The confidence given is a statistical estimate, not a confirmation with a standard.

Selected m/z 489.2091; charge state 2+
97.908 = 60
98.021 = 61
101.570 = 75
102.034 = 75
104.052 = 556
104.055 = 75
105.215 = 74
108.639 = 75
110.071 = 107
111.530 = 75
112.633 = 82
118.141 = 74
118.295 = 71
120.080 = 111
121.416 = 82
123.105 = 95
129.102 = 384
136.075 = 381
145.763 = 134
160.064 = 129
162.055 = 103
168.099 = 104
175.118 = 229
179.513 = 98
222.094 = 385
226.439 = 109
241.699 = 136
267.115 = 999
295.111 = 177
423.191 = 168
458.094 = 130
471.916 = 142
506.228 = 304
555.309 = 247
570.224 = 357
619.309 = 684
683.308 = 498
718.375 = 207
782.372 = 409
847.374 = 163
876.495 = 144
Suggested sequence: MYLM(ox)M(ox)EK
Confidence in the match: fairly confident, 95%
Alternatives: none
Mods: oxidation on M4 and oxidation on M5 | Molecular formula: C41H68N8O13S3 | Calculated mass: 976.4068 Da | Mass error: -3.2 ppm | Matched intensity: 57% | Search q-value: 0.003 | From protein: Amidophosphoribosyltransferase (Fjoh_1130, A5FKV7) | Residues: 37-43 | Stretches of unproven order: M1-Y2, M5-K7
Annotation:
104.052  immonium M
129.102  y1-H2O
136.075  immonium Y
267.115  a2
295.111  b2
423.191  y3
506.228  y4-CH4SO
570.224  y4
619.309  y5-CH4SO
683.308  y5
782.372  y6-CH4SO

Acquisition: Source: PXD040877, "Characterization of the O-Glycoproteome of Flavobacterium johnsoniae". Source species: Flavobacterium johnsoniae UW101. Recorded for this sample: strain: UW101; extract: SDS-PAGE gel bands, trypsin digest. Proteolysis was carried out with trypsin. Run on Orbitrap Fusion Lumos.